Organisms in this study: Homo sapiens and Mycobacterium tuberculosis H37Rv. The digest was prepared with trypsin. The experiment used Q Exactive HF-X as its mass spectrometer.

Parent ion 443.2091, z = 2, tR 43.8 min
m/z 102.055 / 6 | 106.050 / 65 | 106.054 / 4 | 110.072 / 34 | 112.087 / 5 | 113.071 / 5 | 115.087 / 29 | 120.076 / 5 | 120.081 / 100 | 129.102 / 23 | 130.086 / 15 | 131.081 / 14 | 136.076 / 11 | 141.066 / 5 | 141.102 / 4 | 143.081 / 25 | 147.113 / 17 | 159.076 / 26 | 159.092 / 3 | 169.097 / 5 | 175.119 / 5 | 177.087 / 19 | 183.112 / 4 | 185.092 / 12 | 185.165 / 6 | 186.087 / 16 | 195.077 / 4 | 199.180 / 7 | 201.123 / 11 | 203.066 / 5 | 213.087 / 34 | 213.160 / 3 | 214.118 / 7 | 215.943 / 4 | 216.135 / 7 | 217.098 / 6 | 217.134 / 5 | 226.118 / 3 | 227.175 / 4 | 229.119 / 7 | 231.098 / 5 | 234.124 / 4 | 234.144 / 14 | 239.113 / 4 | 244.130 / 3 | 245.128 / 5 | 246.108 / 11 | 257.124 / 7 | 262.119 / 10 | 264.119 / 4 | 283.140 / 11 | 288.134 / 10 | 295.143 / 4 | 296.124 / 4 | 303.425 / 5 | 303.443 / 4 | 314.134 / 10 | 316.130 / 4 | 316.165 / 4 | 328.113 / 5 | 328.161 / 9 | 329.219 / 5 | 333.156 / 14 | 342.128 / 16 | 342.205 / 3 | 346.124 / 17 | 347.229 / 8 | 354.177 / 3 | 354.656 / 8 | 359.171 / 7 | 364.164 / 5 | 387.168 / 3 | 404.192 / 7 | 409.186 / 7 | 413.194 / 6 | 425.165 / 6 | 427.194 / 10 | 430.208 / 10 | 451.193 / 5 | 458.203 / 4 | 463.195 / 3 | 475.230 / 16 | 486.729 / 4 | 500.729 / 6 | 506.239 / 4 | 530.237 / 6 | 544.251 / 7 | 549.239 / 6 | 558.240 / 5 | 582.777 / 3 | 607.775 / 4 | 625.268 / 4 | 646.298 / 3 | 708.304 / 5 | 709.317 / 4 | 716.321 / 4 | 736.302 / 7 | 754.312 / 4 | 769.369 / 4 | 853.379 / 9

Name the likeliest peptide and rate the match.
AAANFFSAS - 0.99

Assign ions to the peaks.
y1+	106.050
a2+	115.087
F immonium	120.081
b2+	143.081
y2-H2O+	159.076
y2+	177.087
b3+	214.118
y3-H2O+	246.108
int(AAN)	257.124
y3+	264.119
b4+	328.161
int(ANF)	333.156
int(AANF)	404.192
int(NFF)	409.186
b5-NH3+	458.203
b5+	475.230